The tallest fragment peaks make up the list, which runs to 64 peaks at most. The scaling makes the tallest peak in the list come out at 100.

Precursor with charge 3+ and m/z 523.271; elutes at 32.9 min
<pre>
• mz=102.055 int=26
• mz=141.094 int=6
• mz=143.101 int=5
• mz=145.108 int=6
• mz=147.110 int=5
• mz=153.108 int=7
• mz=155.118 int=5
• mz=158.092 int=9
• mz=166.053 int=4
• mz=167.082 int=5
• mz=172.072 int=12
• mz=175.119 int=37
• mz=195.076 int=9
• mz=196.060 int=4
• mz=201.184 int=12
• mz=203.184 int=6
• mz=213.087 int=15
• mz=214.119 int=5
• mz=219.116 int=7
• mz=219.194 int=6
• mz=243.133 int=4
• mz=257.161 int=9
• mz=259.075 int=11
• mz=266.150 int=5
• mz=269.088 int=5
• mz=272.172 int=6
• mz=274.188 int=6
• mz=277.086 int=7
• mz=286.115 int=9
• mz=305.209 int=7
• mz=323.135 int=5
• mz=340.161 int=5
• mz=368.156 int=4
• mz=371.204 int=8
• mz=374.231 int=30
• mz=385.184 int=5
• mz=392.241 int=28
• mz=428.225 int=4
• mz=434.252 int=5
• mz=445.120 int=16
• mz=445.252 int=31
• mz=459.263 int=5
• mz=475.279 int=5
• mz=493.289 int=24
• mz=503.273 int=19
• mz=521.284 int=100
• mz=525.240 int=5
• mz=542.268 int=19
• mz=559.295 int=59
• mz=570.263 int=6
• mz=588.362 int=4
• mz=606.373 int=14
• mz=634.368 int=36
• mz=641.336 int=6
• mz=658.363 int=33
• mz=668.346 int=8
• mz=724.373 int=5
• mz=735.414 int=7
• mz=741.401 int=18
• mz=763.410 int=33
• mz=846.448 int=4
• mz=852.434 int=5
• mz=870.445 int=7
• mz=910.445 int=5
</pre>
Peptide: [iTRAQ8plex]-SELEM[Oxidation]VNGNVR, almost certain
Elemental formula: C57[13C]7H110N19[15N]O23S
Calculated monoisotopic mass: 1566.7979 Da
Share of listed intensity explained: 72%
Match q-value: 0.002
Protein: Target of myb1 homolog (Chicken), isoform CRA_a (Tom1, A6JY95)
Residues: 222-232
Order taken from the database: G8-N9
Assignments: [(175.119, "y1"), (274.188, "y2"), (445.252, "y4"), (559.295, "y5"), (658.363, "y6"), (392.241, "b1"), (521.284, "b2"), (634.368, "b3"), (763.410, "b4"), (910.445, "b5"), (158.092, "y1-NH3"), (257.161, "y2-NH3"), (371.204, "y3-NH3"), (428.225, "y4-NH3"), (542.268, "y5-NH3"), (641.336, "y6-NH3"), (741.401, "y7-CH4SO"), (870.445, "y8-CH4SO"), (503.273, "b2-H2O"), (846.448, "b5-CH4SO"), (493.289, "a2"), (606.373, "a3"), (735.414, "a4"), (172.072, "int(NG)"), (214.119, "int(VN)"), (243.133, "int(EL)"), (259.075, "int(EM[Oxidation]-H2O)"), (277.086, "int(EM[Oxidation])"), (286.115, "int(NGN)"), (385.184, "int(VNGN)"), (102.055, "immonium E"), (305.209, "tag ion")]

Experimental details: The material is from Rattus rattus. Conditions of this sample: material: INS-1E insulinoma cells; strain: INS-1E. Proteins were proteolysed with trypsin. Instrument = LTQ Orbitrap Velos; fragmentation = HCD.